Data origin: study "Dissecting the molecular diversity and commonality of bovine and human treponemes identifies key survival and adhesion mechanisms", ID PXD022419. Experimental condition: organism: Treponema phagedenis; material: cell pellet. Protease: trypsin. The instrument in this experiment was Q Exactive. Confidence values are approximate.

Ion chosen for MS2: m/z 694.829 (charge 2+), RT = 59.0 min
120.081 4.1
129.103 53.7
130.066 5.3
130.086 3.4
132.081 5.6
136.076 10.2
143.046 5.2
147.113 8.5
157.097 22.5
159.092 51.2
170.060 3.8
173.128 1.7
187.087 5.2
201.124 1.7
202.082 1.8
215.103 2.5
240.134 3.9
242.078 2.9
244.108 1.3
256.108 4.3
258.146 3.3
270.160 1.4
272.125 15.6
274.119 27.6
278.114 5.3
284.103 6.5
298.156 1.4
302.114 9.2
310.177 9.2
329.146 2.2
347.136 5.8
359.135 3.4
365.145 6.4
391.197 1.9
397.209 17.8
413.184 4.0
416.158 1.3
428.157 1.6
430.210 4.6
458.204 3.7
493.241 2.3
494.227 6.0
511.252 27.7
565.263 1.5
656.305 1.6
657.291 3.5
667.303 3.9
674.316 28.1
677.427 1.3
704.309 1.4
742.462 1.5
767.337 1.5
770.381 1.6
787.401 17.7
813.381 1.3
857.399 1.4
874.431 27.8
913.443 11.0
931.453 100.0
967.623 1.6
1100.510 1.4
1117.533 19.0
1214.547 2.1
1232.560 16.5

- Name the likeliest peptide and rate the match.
  GVDWGSLYNSYK [very strong, 99%]

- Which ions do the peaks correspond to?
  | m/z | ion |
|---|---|
| 147.113 | y1 |
| 310.177 | y2 |
| 397.209 | y3 |
| 511.252 | y4 |
| 674.316 | y5 |
| 787.401 | y6 |
| 874.431 | y7 |
| 931.453 | y8 |
| 1117.533 | y9 |
| 1232.560 | y10 |
| 157.097 | b2 |
| 272.125 | b3 |
| 458.204 | b4 |
| 130.086 | y1-NH3 |
| 493.241 | y4-H2O |
| 494.227 | y4-NH3 |
| 656.305 | y5-H2O |
| 657.291 | y5-NH3 |
| 857.399 | y7-NH3 |
| 913.443 | y8-H2O |
| 1100.510 | y9-NH3 |
| 1214.547 | y10-H2O |
| 129.103 | a2 |
| 430.210 | a4 |
| 173.128 | int(SL-CO) |
| 201.124 | int(SL) |
| 202.082 | int(NS) |
| 215.103 | int(VD) |
| 240.134 | int(GSL-H2O) |
| 244.108 | int(WG) |
| 258.146 | int(GSL) |
| 274.119 | int(DW-CO) |
| 278.114 | int(YN) |
| 302.114 | int(DW) |
| 347.136 | int(YNS-H2O) |
| 359.135 | int(DWG) |
| 365.145 | int(YNS) |
| 391.197 | int(LYN) |
| 136.076 | immonium Y |
| 159.092 | immonium W |

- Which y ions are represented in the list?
  y1, y2, y3, y4, y5, y6, y7, y8, y9 and y10.